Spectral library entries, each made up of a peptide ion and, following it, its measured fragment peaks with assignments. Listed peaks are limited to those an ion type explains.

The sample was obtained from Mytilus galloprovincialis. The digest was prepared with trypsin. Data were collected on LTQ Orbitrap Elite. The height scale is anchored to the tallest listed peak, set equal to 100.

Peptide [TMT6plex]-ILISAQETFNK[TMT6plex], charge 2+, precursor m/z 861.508
* 120.080  2% imm(F)
* 230.168  100% whole tag
* 287.133  1% int. SAQ
* 315.257  29% a1
* 343.252  44% b1
* 376.273  10% y1
* 400.215  1% int. ISAQ
* 416.173  2% int. SAQE
* 428.340  6% a2
* 456.335  42% b2
* 473.288  1% y2-NH3
* 490.315  12% y2
* 541.423  5% a3
* 569.418  17% b3
* 637.382  7% y3
* 638.440  2% b4-H2O
* 656.449  12% b4
* 699.490  2% a5
* 709.474  2% b5-H2O
* 727.486  7% b5
* 738.428  9% y4
* 827.546  2% a6
* 855.544  8% b6
* 867.469  6% y5
* 984.585  6% b7
* 995.520  3% y6
* 1066.556  2% y7
* 1136.574  1% y8-NH3
* 1153.594  8% y8
* 1266.679  2% y9
* 1379.765  2% y10
Confidence: firm